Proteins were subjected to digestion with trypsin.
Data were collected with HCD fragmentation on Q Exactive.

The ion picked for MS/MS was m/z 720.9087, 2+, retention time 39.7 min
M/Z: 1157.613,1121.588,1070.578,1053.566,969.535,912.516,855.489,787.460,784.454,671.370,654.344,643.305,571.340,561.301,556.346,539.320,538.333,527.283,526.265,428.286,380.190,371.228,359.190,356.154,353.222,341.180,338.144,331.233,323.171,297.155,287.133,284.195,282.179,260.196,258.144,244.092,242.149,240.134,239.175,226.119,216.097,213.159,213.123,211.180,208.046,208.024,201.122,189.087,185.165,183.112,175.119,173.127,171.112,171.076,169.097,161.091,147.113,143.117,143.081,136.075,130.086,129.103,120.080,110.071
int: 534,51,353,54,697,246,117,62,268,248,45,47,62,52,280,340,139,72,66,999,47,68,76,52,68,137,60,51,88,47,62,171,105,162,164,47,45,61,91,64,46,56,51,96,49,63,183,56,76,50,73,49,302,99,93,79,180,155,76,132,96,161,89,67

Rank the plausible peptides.
LGISTGGALDQPALK
Estimated probability: 99%

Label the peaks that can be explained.
129.103 y1-H2O | 130.086 y1-NH3 | 143.117 a2 | 147.113 y1 | 161.091 ST-CO internal | 169.097 PA internal | 171.076 ST-H2O internal | 171.112 b2 | 173.127 IS-CO internal | 183.112 IS-H2O internal | 189.087 ST internal | 201.122 IS internal | 216.097 TGG internal | 226.119 QP internal | 240.134 GIS-H2O internal | 242.149 GAL internal | 244.092 DQ internal | 258.144 GIS internal | 260.196 y2 | 282.179 PAL internal | 284.195 b3 | 287.133 TGGA internal | 297.155 QPA internal | 331.233 y3 | 353.222 b4-H2O | 359.190 GIST internal | 371.228 b4 | 428.286 y4 | 527.283 y11-NH3 2+ | 539.320 y5-NH3 | 556.346 y5 | 654.344 y6-NH3 | 671.370 y6 | 784.454 y7 | 855.489 y8 | 912.516 y9 | 969.535 y10 | 1070.578 y11 | 1157.613 y12

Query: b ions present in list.
b2, b3 and b4.

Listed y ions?
y1, y2, y3, y4, y5, y6, y7, y8, y9, y10, y11 and y12.

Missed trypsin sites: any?
No site was missed.